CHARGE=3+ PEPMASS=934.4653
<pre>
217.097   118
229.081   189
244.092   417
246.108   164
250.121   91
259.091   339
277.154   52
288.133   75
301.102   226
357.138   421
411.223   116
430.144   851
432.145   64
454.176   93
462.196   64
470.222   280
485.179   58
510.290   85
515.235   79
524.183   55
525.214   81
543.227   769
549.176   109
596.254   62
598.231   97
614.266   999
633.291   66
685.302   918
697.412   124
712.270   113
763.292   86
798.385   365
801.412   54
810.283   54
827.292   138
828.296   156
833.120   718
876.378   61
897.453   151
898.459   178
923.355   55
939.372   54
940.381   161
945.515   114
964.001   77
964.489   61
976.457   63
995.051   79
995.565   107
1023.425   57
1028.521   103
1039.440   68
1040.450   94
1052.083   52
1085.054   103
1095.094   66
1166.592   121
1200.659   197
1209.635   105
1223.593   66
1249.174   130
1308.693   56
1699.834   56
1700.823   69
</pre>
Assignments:
411.223 y(3) +TYK
510.290 y(4) +V
1209.635 y(10)
1308.693 y(11) +V
1699.834 y(14) +DEF
964.001 y(16) 2+ +NI
1028.521 y(17) 2+ +E
1085.054 y(18) 2+ +L
1166.592 y(19) 2+ +Y
229.081 b(2) +[Acetyl]-AD
357.138 b(3) +Q
470.222 b(4) +L
633.291 b(5) +Y
898.459 y(15)-NH3 2+
1700.823 y(14) isotope
Ranking:
1. [Acetyl]-ADQLYLENIDEFVTDQNKIVTYK | near certain
Calculated monoisotopic mass: 2800.3807 Da; Matched intensity: 18%; Bonds covered: 11 of 22; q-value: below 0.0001; Order not shown by the fragments: A1-D2, N8-I9, D10-F12, T14-I19, T21-K23

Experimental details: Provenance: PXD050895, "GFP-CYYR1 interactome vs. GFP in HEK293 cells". The sample material stems from Homo sapiens. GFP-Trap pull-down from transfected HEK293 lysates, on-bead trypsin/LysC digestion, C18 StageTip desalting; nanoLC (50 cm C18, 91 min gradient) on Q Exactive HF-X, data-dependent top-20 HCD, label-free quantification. Recorded for this sample: strain: HEK293; material: cell lysate; extract: GFP-Trap affinity pull-down. The digesting enzyme was trypsin. Tandem mass spectra were obtained on Q Exactive HF-X by means of HCD fragmentation.